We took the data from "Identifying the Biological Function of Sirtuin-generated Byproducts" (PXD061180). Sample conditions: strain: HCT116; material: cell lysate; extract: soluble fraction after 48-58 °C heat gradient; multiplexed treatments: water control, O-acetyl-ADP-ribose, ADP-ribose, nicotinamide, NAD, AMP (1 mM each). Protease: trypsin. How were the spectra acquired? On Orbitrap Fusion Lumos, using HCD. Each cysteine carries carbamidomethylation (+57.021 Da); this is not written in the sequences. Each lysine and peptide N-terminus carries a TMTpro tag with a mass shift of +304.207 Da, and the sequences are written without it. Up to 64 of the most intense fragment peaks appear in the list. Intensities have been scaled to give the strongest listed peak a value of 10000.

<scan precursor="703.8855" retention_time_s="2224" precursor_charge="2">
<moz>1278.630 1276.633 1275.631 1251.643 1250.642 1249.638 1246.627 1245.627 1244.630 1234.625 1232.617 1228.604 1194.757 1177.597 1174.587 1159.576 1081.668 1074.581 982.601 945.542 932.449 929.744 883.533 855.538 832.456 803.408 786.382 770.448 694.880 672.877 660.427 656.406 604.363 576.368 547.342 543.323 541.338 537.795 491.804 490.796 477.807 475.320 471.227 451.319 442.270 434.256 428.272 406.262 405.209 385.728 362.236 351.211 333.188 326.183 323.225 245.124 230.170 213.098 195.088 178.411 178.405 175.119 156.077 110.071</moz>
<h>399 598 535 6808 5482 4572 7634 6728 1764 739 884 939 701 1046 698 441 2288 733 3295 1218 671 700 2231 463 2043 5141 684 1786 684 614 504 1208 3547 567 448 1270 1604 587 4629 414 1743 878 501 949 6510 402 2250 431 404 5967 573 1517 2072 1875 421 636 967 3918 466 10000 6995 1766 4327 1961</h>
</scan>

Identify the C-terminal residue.
Residue: arginine (R).

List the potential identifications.
GLEPMLEASR
Conf.: almost certain, 99%

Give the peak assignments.
y1	175.119
y2-NH3	245.124
y3	333.188
b1	362.236
b2	475.320
a3	576.368
b3	604.363
parent-H2O++	694.880
y7-NH3	786.382
y7	803.408
b5	832.456
y8	932.449
b6	945.542
b7	1074.581

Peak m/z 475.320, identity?
The signal at m/z 475.320 corresponds to b2, namely the first 2 residues (GL), charge 1+.

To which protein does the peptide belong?
Coiled-coil and C2 domain-containing protein 1A (CC2D1A, Q6P1N0), residues 529 to 538.

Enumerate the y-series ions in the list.
y1, y3, y7 and y8.